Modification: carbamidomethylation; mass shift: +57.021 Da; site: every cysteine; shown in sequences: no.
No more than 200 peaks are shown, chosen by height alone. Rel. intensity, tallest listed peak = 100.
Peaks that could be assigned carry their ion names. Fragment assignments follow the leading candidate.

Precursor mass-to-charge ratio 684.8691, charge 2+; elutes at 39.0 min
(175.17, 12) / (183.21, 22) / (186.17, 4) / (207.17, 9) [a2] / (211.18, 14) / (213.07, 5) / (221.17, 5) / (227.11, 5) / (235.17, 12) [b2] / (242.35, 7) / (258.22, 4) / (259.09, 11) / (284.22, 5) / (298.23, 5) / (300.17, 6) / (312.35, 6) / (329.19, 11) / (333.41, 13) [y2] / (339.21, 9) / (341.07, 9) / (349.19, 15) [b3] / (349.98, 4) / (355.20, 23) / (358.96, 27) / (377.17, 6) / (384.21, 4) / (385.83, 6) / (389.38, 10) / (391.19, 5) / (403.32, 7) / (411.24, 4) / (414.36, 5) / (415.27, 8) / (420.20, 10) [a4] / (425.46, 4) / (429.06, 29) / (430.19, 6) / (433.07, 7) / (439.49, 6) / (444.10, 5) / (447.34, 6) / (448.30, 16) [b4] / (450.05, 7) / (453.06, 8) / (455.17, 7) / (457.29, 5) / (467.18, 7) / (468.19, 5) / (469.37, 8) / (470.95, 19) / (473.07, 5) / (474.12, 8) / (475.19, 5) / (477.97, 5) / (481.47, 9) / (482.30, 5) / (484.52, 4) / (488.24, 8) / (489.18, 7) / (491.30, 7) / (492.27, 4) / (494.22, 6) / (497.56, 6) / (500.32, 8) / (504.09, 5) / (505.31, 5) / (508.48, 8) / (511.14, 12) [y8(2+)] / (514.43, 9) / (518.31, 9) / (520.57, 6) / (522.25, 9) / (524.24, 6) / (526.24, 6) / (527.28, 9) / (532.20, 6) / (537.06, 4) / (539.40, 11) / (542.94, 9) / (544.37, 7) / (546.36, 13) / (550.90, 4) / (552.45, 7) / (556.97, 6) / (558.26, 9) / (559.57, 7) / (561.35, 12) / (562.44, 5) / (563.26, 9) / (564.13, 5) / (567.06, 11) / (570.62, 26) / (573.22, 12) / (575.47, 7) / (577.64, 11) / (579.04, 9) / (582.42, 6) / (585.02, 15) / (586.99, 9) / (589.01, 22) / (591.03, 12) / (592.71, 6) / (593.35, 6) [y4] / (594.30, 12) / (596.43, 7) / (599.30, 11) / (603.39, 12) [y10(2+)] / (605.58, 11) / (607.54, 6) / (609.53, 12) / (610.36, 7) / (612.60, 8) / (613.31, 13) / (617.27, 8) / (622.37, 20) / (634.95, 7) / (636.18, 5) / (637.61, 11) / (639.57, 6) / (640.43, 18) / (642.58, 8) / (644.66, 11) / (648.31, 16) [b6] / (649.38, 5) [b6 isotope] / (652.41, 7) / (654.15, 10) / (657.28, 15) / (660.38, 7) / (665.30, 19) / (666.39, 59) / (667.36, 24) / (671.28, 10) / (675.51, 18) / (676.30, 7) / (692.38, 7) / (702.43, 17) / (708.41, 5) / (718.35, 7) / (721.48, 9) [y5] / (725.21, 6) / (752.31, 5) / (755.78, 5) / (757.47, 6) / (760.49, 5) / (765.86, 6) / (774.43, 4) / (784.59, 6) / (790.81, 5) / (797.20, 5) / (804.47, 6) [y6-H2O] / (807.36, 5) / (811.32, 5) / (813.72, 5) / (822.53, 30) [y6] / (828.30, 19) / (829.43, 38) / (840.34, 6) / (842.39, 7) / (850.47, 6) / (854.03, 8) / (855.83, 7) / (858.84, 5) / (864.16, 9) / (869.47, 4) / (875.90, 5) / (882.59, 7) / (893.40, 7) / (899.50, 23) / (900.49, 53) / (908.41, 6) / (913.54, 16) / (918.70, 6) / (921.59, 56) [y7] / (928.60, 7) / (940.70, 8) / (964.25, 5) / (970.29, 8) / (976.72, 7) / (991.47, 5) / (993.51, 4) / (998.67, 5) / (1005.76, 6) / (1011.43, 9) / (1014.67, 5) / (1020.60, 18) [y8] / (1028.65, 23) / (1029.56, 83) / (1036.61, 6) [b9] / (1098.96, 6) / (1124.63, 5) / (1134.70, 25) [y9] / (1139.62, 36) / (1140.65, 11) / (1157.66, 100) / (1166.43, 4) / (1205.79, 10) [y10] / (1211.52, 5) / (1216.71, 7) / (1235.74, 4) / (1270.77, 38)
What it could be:
* YANVVTQFLWK 0.98
Modifications: none
Molecular formula: C67H97N15O16
Calculated monoisotopic mass: 1367.7238 Da
Precursor mass error: -0.1 ppm
Matched intensity: 13%
Cleavages seen: 8 of 10
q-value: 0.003
Precursor neutral mass: 1367.724 Da
Stretches of unproven order: F8-L9, W10-K11

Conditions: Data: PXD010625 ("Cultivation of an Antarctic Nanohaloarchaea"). Recorded for this sample: run type: fraction series; organism: Candidatus Nanohaloarchaeum antarcticus with Halorubrum lacusprofundi (enrichment co-culture); material: cells (whole cell protein extract); extract: SDS-PAGE gel slice, in-gel trypsin digest; fraction: gel slice 95-175 kDa. Proteolysis was carried out with trypsin. Which instrument? Orbitrap Fusion Lumos. MS2 resolution: low (0.5 m/z tolerance).